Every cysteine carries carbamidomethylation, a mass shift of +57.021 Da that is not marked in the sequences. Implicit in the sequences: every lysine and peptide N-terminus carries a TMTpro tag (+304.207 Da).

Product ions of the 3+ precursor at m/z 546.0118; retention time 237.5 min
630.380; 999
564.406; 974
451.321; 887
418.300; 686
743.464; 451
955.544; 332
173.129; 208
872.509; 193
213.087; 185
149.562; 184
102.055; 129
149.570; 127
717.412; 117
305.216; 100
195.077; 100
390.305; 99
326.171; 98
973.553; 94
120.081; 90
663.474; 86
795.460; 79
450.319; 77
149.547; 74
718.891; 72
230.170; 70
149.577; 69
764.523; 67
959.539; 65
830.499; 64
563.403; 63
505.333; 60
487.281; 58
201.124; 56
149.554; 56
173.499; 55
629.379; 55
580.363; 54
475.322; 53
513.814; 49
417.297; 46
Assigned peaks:
451.321,y1
564.406,y2
663.474,y3
764.523,y4
418.300,b1
630.380,b3
743.464,b4
872.509,b5
973.553,b6
955.544,b6-H2O
390.305,a1
173.129,internal-TV-CO
201.124,internal-TV
213.087,internal-PD
326.171,internal-PDL
102.055,immonium E
305.216,whole tag
Leading candidate: LPDLETVIK
Probability correct: 0.99
Calculated monoisotopic mass: 1635.0104 Da | Bond coverage: 7 of 8 | Measured neutral mass: 1635.014 Da | Order not fixed by the main ion series: P2-D3

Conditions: Species sampled: Mus musculus. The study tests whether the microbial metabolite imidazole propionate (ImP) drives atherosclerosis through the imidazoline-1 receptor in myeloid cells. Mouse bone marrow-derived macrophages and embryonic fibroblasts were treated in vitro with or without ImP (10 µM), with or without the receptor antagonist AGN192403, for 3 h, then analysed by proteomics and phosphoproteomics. Proteins were proteolysed with trypsin. Recorded with HCD fragmentation (instrument: Orbitrap Fusion).